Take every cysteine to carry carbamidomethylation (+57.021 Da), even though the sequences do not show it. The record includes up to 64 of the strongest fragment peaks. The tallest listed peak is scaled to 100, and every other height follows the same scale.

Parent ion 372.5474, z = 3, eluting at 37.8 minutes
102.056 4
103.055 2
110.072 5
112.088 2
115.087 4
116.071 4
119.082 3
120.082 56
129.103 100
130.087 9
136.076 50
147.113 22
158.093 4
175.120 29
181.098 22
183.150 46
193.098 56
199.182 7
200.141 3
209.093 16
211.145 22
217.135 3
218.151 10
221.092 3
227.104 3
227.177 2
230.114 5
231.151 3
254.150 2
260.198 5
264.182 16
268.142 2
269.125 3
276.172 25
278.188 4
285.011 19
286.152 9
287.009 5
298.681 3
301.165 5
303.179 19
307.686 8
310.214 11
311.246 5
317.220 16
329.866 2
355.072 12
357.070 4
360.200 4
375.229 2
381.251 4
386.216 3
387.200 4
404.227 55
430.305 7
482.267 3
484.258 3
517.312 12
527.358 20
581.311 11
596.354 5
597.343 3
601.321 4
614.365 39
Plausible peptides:
#1 EPFKPITQR (very high)
Modified residues: none | Elemental formula: C51H82N14O14 | Monoisotopic mass: 1114.6135 Da | Intensity explained: 34% | Bond coverage: 6 of 8 | Species: Candida albicans | Neutral mass: 1114.620 Da | Residues whose order the peaks leave open: E1-P2, F3-K4
Fragment ions: 102.056: a1, 112.088: Imm-R-NH3, 120.082: Imm-F, 158.093: y1-NH3, 175.120: y1, 209.093: b2-H2O, 227.104: b2, 286.152: y2-NH3, 298.681: y5-H2O(2+), 303.179: y2, 307.686: y5(2+), 386.216: y3-H2O, 387.200: y3-NH3, 404.227: y3, 484.258: b4-H2O, 517.312: y4, 581.311: b5-H2O, 596.354: y5-H2O, 597.343: y5-NH3, 614.365: y5

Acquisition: Taxonomy: Candida albicans. The sample: material: isolated mitochondria; extract: FASP trypsin digest. Protein cleavage by trypsin. The measurements used LTQ Orbitrap Elite as the mass spectrometer and HCD for fragmentation.